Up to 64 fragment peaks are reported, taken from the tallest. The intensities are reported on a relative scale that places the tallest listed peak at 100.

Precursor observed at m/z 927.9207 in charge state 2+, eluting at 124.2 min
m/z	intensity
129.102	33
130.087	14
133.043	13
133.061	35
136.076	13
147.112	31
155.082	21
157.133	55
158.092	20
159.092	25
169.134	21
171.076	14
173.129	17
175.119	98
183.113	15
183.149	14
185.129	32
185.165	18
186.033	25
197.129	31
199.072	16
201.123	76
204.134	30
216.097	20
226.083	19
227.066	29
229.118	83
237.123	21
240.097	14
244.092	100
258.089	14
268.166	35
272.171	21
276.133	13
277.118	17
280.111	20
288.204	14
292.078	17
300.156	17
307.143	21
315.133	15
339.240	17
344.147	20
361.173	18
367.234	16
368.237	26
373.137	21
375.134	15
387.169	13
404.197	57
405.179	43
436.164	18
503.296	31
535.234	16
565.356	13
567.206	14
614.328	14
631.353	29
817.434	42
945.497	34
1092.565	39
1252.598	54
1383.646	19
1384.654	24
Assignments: 133.043 = C(cam) immonium; 158.092 = y1-NH3; 159.092 = W immonium; 175.119 = y1; 201.123 = a2; 229.118 = b2; 288.204 = y2; 344.147 = b3; 373.137 = internal EDQ; 375.134 = internal DQM; 436.164 = internal C(+57.02)FQ; 503.296 = y4; 567.206 = internal QMC(+57.02)F; 614.328 = y5-NH3; 631.353 = y5; 817.434 = y6; 945.497 = y7; 1092.565 = y8; 1252.598 = y9; 1383.646 = y10; 1384.654 = y10 iso1
Best candidate: VEDQMC(+57.02)FQWQSQLR, very strong, 99%
Chemical formula: C79H119N23O25S2
Calculated monoisotopic mass: 1853.8189 Da
Precursor error: +4.3 ppm
Share of listed intensity explained: 40%
Residues the ladder does not order: V1-E2, S11-Q12

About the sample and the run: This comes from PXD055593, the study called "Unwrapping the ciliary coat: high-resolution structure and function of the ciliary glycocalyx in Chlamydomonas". Sampled organism(s): Chlamydomonas reinhardtii. Recorded for this sample: strain: M32; genotype: wild type; material: isolated cilia. Proteins were cut into peptides with trypsin. Instrument used: Q Exactive HF. Fragmentation used: HCD.